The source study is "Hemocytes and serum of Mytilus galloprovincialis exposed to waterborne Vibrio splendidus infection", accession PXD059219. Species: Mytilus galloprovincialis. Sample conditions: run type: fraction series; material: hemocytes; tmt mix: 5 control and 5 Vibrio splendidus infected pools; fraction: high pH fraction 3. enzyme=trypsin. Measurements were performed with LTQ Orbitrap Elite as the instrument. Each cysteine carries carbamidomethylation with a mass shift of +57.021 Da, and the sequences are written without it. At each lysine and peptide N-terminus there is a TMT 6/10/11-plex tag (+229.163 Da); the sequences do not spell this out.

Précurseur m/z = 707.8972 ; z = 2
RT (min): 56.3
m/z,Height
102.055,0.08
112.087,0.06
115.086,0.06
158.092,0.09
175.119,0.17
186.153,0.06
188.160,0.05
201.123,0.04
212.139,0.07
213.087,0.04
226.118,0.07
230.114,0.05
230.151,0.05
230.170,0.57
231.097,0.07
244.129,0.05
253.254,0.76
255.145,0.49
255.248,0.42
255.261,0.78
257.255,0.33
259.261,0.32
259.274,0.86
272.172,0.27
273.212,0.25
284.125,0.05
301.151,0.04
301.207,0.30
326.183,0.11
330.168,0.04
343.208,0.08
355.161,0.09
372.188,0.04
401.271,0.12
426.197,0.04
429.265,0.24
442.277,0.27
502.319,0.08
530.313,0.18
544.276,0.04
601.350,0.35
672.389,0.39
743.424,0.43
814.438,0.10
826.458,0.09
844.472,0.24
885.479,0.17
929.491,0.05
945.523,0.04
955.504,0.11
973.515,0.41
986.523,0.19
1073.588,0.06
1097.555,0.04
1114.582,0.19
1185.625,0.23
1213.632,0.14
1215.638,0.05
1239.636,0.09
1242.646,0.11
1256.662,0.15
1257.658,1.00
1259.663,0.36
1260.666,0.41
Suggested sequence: AQTAAATEVAPR
Estimated probability: 99%
Alternative assignments: none
Modified residues: only the fixed ones
Elemental formula: C57[13C]4H104N17[15N]O20
Calculated monoisotopic mass: 1413.7779 Da
Mass error: +1.4 ppm
Backbone bonds with an ion: 11 of 11
Species: Mytilus galloprovincialis
Termini: one end was not made by the enzyme
Order not fixed by the main ion series: none
Peak labels:
230.170 → tag ion
255.145 → y2-NH3
743.424 → b6
973.515 → b8
672.389 → b5
601.350 → b4
301.207 → b1
272.172 → y2
442.277 → y4
273.212 → a1
429.265 → b2
844.472 → b7
986.523 → y10
1114.582 → y11
530.313 → b3
175.119 → y1
885.479 → y9
401.271 → a2
955.504 → b8-H2O
326.183 → y3-NH3
814.438 → y8
826.458 → b7-H2O
158.092 → y1-NH3
502.319 → a3
343.208 → y3
102.055 → immonium E
231.097 → TE internal
226.118 → TAA-H2O internal
112.087 → immonium R-NH3
244.129 → TAA internal
230.114 → QT internal
1097.555 → y11-NH3
213.087 → TE-H2O internal
372.188 → QTAA internal
945.523 → a8
301.151 → QTA internal
330.168 → TEV internal